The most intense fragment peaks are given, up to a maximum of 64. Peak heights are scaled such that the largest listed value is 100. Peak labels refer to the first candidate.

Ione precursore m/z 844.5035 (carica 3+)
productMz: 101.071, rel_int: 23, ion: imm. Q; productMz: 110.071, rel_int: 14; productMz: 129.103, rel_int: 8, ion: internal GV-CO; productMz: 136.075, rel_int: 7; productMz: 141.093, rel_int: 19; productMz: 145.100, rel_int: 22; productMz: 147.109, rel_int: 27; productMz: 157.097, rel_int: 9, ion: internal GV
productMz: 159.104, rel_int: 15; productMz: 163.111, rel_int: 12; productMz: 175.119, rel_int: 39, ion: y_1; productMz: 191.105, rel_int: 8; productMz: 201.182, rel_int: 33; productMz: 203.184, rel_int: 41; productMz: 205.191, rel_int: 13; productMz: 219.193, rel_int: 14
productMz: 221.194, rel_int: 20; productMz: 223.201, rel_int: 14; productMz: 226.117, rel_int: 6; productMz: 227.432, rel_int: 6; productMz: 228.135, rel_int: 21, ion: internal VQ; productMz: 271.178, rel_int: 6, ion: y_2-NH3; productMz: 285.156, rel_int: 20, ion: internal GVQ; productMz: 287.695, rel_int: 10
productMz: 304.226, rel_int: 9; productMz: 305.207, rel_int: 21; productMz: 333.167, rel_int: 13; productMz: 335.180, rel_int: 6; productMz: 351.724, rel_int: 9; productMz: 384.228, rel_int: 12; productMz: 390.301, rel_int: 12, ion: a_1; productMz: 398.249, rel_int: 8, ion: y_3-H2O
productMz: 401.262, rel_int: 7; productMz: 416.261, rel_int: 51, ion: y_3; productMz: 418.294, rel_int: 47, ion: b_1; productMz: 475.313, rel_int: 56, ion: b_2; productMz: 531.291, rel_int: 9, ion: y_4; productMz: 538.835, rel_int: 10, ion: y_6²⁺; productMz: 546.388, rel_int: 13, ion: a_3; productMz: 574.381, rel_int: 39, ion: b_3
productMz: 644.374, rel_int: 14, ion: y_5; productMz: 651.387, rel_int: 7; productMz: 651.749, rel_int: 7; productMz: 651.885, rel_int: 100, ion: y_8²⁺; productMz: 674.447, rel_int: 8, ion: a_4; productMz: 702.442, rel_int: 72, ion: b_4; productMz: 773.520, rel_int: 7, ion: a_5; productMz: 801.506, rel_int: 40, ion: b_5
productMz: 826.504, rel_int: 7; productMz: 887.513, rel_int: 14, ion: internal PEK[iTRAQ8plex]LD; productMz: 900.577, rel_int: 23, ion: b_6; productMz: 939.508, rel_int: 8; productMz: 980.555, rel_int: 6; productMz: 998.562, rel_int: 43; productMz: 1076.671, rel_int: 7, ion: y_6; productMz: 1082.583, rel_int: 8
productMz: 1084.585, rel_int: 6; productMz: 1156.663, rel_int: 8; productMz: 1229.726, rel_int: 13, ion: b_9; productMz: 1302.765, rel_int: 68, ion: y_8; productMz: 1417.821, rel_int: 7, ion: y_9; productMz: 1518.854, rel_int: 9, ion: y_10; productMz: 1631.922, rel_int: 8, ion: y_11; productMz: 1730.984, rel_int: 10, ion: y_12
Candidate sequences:
1. [iTRAQ8plex]-LGVQVVITDPEK[iTRAQ8plex]LDQIR	very high, 99%
Modifications: an iTRAQ 8-plex tag on the N-terminus and an iTRAQ 8-plex tag on K12
Chemical formula: C99[13C]14H195N29[15N]2O33
Calculated monoisotopic mass: 2530.4944 Da
Intensity explained: 63%
Bond coverage: 14 of 16
Order not shown by the fragments: P10-E11, Q15-I16

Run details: Sample origin: Capra hircus. Sample details: strain: Anhui white goat; material: ovary; itraq mix: prepubertal and pubertal ovaries. Protease for the digest: trypsin. Instrument: Q Exactive HF.